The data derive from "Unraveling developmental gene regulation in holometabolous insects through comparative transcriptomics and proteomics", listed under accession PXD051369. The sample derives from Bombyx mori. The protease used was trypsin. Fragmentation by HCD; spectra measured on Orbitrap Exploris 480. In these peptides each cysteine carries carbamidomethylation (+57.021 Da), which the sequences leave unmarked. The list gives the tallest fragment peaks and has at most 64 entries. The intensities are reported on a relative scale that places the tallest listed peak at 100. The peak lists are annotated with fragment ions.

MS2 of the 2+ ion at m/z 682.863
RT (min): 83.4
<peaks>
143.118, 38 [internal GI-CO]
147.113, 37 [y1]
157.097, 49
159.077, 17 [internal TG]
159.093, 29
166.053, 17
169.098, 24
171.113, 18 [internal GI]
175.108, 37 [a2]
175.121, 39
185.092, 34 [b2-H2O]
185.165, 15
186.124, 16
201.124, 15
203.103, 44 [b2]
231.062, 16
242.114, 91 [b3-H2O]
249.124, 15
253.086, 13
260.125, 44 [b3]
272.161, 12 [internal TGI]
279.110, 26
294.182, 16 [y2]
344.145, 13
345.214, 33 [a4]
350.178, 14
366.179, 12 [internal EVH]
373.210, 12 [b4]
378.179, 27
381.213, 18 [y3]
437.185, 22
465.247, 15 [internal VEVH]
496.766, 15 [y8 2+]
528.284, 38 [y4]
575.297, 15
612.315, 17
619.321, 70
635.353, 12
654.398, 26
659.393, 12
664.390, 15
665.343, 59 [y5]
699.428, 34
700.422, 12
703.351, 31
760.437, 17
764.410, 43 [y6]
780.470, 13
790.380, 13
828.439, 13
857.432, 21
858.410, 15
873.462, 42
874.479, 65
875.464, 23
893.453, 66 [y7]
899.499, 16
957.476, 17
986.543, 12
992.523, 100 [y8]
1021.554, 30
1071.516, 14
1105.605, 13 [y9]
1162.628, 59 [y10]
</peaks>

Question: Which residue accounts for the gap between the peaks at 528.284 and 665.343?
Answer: A difference of 137.059 is observed; it matches histidine (H), residue mass 137.059.

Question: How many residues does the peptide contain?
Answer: Residues: 12.

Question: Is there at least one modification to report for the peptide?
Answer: No.

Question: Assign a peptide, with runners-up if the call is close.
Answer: TTGIVEVHFSFK
Conf.: 99%

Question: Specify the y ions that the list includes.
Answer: y1, y2, y3, y4, y5, y6, y7, y8, y9 and y10.

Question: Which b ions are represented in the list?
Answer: b2, b3 and b4.